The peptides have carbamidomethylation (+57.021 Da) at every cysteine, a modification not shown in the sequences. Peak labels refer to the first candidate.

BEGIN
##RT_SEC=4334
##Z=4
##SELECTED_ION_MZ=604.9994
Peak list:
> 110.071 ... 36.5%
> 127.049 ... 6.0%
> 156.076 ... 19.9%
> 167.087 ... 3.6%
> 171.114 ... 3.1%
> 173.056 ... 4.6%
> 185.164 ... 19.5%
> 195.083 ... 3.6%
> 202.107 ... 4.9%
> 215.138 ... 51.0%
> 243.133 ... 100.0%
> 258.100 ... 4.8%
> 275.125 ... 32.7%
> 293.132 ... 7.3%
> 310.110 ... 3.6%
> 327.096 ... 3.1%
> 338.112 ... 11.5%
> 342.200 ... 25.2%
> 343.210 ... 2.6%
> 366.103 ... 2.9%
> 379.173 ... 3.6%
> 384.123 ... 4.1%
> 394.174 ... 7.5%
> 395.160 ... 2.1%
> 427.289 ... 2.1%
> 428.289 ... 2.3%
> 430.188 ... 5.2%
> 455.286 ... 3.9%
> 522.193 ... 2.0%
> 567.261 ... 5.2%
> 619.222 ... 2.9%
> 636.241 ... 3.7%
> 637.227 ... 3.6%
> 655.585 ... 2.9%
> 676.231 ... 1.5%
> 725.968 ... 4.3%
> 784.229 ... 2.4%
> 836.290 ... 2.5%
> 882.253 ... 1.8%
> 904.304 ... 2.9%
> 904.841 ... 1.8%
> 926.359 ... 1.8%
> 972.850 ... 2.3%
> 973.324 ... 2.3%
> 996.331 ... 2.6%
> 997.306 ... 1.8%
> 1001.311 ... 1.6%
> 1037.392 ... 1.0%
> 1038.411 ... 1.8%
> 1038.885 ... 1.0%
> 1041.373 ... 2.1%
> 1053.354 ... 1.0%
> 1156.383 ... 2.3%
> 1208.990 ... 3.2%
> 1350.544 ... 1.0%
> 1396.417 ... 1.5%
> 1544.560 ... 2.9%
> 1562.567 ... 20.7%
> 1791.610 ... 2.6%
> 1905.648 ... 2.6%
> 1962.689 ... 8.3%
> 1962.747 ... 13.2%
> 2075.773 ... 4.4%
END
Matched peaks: [(243.13, "b2"), (215.14, "a2"), (110.07, "imm H"), (275.13, "y2-H2O"), (342.20, "b3"), (1562.57, "y13"), (156.08, "y1"), (1962.69, "y18"), (293.13, "y2"), (567.26, "y4"), (430.19, "y3"), (173.06, "GN[+0.9840] internal"), (2075.77, "y19"), (455.29, "b4"), (1208.99, "prec++"), (171.11, "IG internal"), (1544.56, "y13-H2O"), (1905.65, "y17"), (972.85, "y18-H2O++"), (973.32, "y18-NH3++"), (1156.38, "y9"), (427.29, "a4"), (1041.37, "y8"), (522.19, "PDGHD internal"), (926.36, "y7"), (1038.41, "y19++")]
Candidate peptides:
1. LEVIGN[+0.9840]GGNPDGHDDEDDHHHH 70%
2. LEVIGNGGN[+0.9840]PDGHDDEDDHHHH 25%
These differ only in where the modification sits.
Observed mass: 2415.968 Da

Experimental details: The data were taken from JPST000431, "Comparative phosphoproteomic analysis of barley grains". The sample: organism: Hordeum vulgare; material: seed embryo; extract: phosphopeptide enrichment (HAMMOC). The peptides come from proteins digested with trypsin. Recorded on TripleTOF 5600.